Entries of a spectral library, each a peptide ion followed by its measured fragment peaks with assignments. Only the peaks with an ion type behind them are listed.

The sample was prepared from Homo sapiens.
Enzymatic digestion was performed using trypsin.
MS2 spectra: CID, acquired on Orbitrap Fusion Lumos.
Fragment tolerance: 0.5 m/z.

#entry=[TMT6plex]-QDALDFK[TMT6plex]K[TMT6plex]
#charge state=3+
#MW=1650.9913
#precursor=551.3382
|M/Z|int|assignment|
|:-:|:-:|:-:|
|358.22|0.048|b1|
|376.28|0.048|y1|
|440.86|1.000|y3²⁺|
|473.26|0.153|b2|
|474.12|0.017|b2 isotope|
|498.44|0.048|y4²⁺|
|590.44|0.278|y6²⁺|
|647.94|0.129|y7²⁺|
|657.35|0.028|b4|
|772.42|0.366|b5|
|773.37|0.064|b5 isotope|
Confidence: 0.99

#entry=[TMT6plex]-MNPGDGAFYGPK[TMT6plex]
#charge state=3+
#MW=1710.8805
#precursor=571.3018
|M/Z|int|assignment|
|:-:|:-:|:-:|
|237.32|0.179|y2²⁺|
|347.35|0.220|y4²⁺|
|376.24|0.157|y1|
|401.48|0.139|b6²⁺|
|420.97|0.260|y5²⁺|
|436.96|0.428|b7²⁺|
|473.33|0.973|y2|
|474.28|0.361|y2 isotope|
|510.16|0.500|b8²⁺|
|530.29|1.000|y3|
|531.27|0.453|y3 isotope|
|555.19|0.135|b3-NH3|
|591.67|0.224|b9²⁺|
|620.18|0.328|b10²⁺|
|693.33|0.290|y4|
|872.36|0.253|b7|
|1019.41|0.172|b8|
Confidence: 0.99